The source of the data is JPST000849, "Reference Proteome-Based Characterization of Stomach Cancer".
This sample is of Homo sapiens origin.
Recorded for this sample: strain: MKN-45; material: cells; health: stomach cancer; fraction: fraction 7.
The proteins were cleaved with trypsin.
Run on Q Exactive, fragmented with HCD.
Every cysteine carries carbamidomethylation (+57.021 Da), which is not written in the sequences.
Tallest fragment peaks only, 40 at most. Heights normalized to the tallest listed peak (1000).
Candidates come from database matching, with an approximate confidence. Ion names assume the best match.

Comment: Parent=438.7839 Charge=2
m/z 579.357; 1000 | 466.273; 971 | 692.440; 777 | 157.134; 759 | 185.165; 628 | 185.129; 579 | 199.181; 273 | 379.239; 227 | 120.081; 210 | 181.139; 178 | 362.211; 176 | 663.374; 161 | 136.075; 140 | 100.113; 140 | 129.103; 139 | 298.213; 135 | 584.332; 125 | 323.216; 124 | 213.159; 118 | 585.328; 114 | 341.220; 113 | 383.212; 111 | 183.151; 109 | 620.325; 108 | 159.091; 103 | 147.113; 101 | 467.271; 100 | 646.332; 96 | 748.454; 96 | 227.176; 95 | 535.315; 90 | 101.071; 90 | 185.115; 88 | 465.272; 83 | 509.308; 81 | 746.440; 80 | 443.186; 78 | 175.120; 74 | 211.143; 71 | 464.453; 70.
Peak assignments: [(579.357, "y5"), (466.273, "y4"), (692.440, "y6"), (157.134, "a2"), (185.129, "b2"), (199.181, "internal LI-CO"), (379.239, "y3"), (181.139, "y1"), (362.211, "y3-NH3"), (298.213, "b3"), (227.176, "internal LI")]
Potential peptides:
1. ALILSPTR(+6.02) - 95%
Precursor error: -0.4 ppm | Cleavages seen: 5 of 7 | Neutral mass: 875.553 Da | Order not shown by the fragments: A1-L2, P6-T7